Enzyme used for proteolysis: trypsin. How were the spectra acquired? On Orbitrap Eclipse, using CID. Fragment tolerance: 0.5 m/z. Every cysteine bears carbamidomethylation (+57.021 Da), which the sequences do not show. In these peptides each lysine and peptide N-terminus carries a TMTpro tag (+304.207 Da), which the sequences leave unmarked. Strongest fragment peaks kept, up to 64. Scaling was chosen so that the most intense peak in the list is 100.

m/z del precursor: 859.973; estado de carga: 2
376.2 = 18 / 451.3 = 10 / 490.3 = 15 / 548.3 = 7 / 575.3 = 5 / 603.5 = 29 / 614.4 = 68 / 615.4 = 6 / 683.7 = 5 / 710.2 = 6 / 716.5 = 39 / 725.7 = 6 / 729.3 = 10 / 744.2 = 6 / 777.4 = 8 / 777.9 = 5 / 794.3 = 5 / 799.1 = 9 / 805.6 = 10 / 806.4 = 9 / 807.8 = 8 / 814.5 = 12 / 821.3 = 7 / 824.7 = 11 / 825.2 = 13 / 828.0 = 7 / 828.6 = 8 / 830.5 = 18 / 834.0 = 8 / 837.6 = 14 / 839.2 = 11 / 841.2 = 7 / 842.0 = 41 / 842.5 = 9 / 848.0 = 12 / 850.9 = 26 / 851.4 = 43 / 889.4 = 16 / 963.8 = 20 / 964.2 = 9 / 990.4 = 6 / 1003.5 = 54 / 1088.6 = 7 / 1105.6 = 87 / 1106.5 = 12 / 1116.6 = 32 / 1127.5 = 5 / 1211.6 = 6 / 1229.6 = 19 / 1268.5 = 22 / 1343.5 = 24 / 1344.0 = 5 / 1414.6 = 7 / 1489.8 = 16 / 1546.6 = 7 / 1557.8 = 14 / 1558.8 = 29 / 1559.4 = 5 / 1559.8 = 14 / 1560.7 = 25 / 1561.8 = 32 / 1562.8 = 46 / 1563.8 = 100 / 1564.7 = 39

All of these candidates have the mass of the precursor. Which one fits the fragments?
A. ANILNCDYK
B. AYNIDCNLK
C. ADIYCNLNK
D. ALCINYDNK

It's A: ANILNCDYK.

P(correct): 99%
Fragment matches:
b1+	376.2
y1+	451.3
b2+	490.3
a3+	575.3
b3+	603.5
y2+	614.4
b4+	716.5
y3+	729.3
b5+	830.5
parent-H2O++	851.4
y4+	889.4
b6+	990.4
y5+	1003.5
b7-NH3+	1088.6
b7+	1105.6
b7+ isotope	1106.5
y6+	1116.6
y7-H2O+	1211.6
y7+	1229.6
b8+	1268.5
y8+	1343.5